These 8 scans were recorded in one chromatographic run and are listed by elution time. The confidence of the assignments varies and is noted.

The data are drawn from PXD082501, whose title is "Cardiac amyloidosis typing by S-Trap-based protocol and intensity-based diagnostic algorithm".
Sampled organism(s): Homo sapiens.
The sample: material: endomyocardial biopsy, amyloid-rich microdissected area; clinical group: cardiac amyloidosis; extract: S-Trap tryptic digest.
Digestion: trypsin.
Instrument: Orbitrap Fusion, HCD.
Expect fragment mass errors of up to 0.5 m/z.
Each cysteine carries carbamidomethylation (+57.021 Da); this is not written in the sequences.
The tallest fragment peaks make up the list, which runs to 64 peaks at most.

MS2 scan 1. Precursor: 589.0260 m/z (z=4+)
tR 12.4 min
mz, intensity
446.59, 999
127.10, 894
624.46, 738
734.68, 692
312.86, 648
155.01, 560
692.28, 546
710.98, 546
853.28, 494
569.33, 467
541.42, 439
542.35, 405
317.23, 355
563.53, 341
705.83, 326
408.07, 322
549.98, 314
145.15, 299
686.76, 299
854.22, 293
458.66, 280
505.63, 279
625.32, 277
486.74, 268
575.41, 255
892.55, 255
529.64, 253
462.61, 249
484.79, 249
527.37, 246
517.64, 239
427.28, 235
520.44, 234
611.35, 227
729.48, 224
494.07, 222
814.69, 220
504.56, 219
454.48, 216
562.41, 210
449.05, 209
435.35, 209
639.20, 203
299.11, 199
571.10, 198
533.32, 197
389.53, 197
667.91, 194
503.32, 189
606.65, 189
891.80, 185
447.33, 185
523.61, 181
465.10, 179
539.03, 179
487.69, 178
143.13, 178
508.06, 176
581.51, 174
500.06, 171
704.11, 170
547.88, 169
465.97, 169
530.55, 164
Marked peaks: none
Proposed peptides: unidentified

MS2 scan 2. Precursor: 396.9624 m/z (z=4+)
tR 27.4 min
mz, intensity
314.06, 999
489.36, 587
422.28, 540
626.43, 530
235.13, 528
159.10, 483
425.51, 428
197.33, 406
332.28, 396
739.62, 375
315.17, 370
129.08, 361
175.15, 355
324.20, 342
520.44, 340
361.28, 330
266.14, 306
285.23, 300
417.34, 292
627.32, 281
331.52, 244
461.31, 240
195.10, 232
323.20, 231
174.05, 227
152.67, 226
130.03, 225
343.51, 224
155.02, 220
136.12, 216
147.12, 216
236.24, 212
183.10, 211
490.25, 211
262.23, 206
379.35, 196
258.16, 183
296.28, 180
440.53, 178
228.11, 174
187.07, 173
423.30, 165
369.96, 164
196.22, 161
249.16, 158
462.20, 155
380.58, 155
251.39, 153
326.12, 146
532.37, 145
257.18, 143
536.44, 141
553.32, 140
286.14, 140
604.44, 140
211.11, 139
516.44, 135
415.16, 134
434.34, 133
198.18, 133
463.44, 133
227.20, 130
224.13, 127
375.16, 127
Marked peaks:
y1 175.15
b2 235.13
y2 262.23
b3 332.28
y3 361.28
y7^2 434.34
b4 461.31
y4 489.36
y4 isotope 490.25
b5 532.37
y5 626.43
y6 739.62
Proposed peptides:
1. HPPEASVQIHQVSR (prob. 99%)
Modified residues: none; Calculated monoisotopic mass: 1583.8168 Da; Explained intensity: 25%; Bonds covered: 11 of 13; Source protein: Latent-transforming growth factor beta-binding protein 1 (LTBP1, Q14766); Order taken from the database: H1-P2, S6-V7

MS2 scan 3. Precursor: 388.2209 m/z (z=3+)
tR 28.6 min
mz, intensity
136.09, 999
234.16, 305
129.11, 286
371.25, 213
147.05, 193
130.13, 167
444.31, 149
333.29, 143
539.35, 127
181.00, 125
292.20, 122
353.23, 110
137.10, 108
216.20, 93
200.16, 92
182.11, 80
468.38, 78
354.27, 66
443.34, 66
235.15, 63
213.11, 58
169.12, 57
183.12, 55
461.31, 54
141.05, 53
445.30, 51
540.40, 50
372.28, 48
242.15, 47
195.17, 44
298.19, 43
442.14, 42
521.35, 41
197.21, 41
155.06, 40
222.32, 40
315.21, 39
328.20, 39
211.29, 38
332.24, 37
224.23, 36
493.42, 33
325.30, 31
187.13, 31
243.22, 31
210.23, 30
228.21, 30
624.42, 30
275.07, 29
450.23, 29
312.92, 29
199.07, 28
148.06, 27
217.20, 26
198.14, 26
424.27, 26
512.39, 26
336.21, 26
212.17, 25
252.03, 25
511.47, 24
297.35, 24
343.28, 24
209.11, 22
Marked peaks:
y1-H2O 129.11
imm. Y 136.09
y1 147.05
y2-H2O 216.20
b2-H2O 224.23
y2 234.16
b2 242.15
y3-H2O 315.21
y3 333.29
b3-H2O 353.23
b3 371.25
b3 isotope 372.28
y4-H2O 443.34
y4-NH3 444.31
y4-NH3 isotope 445.30
b4 468.38
b5 539.35
b5 isotope 540.40
y5 624.42
Proposed peptides:
1. KLEPAYQVSK (prob. 99%)
Modified residues: none; Calculated monoisotopic mass: 1161.6394 Da; Explained intensity: 59%; Bonds covered: 7 of 9; Source protein: Myosin-binding protein C, cardiac-type (MYBPC3, Q14896); Order taken from the database: K1-L2, Y6-Q7

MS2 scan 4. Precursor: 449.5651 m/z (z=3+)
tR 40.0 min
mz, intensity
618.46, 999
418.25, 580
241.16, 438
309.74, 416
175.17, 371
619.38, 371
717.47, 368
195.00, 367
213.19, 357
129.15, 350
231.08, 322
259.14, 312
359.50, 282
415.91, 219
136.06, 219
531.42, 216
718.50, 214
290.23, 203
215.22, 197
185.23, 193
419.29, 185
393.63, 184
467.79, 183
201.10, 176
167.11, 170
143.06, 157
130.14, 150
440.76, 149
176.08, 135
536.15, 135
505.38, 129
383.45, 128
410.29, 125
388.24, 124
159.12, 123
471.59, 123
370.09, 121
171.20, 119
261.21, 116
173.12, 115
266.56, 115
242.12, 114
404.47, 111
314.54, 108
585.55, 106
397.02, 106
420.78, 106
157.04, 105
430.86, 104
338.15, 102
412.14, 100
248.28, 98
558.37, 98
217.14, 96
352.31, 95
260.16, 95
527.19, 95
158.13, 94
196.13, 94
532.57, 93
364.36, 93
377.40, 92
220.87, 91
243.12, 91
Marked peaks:
y1 175.17
a2 231.08
b2-H2O 241.16
b2 259.14
y2 290.23
y5^2 309.74
y6^2 359.50
b3 388.24
y7^2 415.91
y3 418.25
y3 isotope 419.29
y4 531.42
y4 isotope 532.57
y5 618.46
y5 isotope 619.38
y6 717.47
y6 isotope 718.50
Proposed peptides:
1. EEEELVSLKDR (prob. 99%)
Modified residues: none; Calculated monoisotopic mass: 1345.6725 Da; Explained intensity: 47%; Bonds covered: 9 of 10; Source protein: Troponin T, cardiac muscle (TNNT2, P45379); Order taken from the database: none

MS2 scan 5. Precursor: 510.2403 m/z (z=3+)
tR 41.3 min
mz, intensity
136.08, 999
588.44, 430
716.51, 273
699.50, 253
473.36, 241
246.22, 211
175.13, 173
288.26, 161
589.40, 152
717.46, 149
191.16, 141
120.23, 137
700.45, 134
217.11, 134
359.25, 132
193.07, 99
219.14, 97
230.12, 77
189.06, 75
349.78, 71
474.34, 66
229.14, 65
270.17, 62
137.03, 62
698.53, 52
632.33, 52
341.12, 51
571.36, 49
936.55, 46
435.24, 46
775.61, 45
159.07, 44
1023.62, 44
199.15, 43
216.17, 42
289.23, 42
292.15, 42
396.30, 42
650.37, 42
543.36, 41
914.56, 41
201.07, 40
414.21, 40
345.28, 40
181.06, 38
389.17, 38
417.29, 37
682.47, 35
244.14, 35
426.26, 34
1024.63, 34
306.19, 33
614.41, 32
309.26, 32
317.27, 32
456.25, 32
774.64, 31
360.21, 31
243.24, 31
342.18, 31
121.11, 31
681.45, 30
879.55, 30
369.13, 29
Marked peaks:
imm. F 120.23
imm. Y 136.08
y1 175.13
a2 191.16
b2 219.14
y2-NH3 229.14
y2 246.22
b3-H2O 288.26
b3 306.19
y3 359.25
y3 isotope 360.21
b4-H2O 417.29
b4 435.24
y4 473.36
y4 isotope 474.34
y5-NH3 571.36
y5 588.44
y5 isotope 589.40
b7-H2O 632.33
b7 650.37
y6-NH3 699.50
y6-NH3 isotope 700.45
y6 716.51
y6 isotope 717.46
y7 879.55
y8 936.55
y9 1023.62
y9 isotope 1024.63
Proposed peptides:
1. FASEASGYQDNIAR (prob. 99%)
Modified residues: none; Calculated monoisotopic mass: 1527.6954 Da; Explained intensity: 72%; Bonds covered: 12 of 13; Source protein: Desmin (DES, P17661); Order taken from the database: F1-A2

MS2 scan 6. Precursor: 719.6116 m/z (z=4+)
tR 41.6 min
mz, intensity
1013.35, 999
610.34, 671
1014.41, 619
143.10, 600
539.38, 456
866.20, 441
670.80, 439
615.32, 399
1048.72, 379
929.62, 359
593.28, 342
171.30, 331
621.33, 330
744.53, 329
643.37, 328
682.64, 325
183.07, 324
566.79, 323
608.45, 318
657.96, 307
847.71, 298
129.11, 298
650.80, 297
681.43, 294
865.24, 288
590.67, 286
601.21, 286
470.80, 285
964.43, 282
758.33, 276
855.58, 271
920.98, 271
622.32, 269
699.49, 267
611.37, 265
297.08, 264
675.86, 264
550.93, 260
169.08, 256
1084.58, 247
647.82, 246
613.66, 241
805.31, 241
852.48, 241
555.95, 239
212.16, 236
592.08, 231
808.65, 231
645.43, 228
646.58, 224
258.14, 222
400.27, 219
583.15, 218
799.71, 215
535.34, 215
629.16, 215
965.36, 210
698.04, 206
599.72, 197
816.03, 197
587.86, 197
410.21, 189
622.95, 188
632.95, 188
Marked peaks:
y1-H2O 129.11
a2 143.10
b2 171.30
y2-NH3 258.14
y14^3 539.38
y6 643.37
y18^3 675.86
a8 681.43
y19^3 699.49
y13^2 744.53
y7 758.33
y14^2 808.65
y15^2 865.24
y17^2 964.43
y18^2 1013.35
y19^2 1048.72
Proposed peptides:
1. AVPLAGEAAAPAQLQNTEKQEDSHSGQK (prob. 90%)
Modified residues: none; Calculated monoisotopic mass: 2874.4108 Da; Explained intensity: 30%; Bonds covered: 9 of 27; Source protein: Xin actin-binding repeat-containing protein 1 (XIRP1, Q702N8); Order taken from the database: A1-V2, P3-A9, A12-Q13, N16-E21, S23-K28

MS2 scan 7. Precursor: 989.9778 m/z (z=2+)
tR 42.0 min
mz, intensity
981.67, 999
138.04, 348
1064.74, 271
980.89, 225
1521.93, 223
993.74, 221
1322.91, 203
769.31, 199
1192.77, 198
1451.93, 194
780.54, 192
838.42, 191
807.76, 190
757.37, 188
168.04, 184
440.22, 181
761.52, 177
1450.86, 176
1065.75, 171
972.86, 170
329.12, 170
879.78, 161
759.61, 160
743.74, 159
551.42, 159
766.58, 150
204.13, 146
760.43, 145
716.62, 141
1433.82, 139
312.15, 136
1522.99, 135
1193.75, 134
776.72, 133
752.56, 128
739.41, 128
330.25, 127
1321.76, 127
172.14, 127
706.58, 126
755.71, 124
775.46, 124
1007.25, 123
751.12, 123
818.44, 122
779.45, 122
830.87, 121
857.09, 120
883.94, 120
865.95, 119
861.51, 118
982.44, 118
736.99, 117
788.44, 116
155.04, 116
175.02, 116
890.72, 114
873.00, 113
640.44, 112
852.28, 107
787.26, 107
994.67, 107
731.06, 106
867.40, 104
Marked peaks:
a2 172.14
b3-NH3 312.15
b3 329.12
b4-H2O 440.22
b6-H2O 640.44
y13^2 761.52
y15^2 890.72
y9 1064.74
y9 isotope 1065.75
y10 1192.77
y10 isotope 1193.75
y11 1321.76
y12-NH3 1433.82
y12 1450.86
y12 isotope 1451.93
y13 1521.93
y13 isotope 1522.99
Proposed peptides:
1. QAEEAEEQSNVNLSKFR (prob. 99%)
Modified residues: none; Calculated monoisotopic mass: 1977.9392 Da; Explained intensity: 26%; Bonds covered: 7 of 16; Source protein: Myosin-1 (MYH1, P12882); Order taken from the database: Q1-A2, S9-R17

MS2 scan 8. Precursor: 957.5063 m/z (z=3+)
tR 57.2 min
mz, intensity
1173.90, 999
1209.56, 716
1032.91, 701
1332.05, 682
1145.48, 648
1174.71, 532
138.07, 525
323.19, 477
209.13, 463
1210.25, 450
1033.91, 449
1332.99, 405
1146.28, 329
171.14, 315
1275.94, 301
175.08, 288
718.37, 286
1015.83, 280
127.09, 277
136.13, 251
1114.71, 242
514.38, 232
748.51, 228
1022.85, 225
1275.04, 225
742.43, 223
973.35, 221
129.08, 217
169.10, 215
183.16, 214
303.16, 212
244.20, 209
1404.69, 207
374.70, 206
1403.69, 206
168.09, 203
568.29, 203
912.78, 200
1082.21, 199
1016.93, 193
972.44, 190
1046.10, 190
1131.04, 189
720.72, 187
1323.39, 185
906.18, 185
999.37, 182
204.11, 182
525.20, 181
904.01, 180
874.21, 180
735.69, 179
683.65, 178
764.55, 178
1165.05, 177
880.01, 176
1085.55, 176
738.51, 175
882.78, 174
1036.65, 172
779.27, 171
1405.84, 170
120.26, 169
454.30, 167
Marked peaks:
y1 175.08
b2 209.13
b3 323.19
b4 454.30
b5 525.20
b15^2 or b8-H2O 718.37
y6-H2O 764.55
y18^2 1032.91
y21^2 1145.48
y22^2 1173.90
y23^2 1209.56
y24^2 1275.04
y25^2 1332.05
Proposed peptides:
1. AHNMAGPGAPVTTTEPVTVQEILQRPR (prob. 90%)
Modified residues: none; Calculated monoisotopic mass: 2869.4869 Da; Explained intensity: 33%; Bonds covered: 7 of 26; Source protein: Myosin-binding protein C, cardiac-type (MYBPC3, Q14896); Order taken from the database: A1-H2, P7-A9, P10-P26